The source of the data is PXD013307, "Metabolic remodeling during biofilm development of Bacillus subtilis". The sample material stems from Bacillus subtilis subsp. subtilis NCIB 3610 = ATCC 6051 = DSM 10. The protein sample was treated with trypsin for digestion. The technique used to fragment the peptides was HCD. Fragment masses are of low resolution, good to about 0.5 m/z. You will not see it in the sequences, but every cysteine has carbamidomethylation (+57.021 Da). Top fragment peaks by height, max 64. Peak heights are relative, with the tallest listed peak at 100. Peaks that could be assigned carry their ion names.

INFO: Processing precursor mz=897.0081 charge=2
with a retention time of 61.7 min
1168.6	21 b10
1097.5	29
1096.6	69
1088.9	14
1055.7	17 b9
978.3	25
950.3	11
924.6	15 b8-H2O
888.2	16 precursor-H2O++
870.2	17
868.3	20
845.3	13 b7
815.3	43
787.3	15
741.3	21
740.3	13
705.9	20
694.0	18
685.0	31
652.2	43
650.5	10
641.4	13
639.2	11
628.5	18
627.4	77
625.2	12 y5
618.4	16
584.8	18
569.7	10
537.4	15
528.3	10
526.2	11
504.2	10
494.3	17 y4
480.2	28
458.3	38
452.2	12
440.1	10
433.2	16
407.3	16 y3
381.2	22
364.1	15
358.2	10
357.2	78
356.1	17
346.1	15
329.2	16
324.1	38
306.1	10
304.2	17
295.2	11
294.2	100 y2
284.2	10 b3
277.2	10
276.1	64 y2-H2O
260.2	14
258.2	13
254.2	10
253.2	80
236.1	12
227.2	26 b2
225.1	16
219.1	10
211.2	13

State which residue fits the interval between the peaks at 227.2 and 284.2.
That is a gap of 57.0, so it matches glycine (G) (residue mass 57.0).

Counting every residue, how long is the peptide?
It contains 15 residues.

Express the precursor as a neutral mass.
First m/z − 1.00728, then × 2: 1792.002 Da.

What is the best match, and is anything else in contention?
LLGEFERPLLMSIFK (confident)

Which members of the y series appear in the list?
y2, y3, y4 and y5.

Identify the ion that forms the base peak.
The signal at m/z 294.2 corresponds to y2, namely the last 2 residues (FK), charge 1+.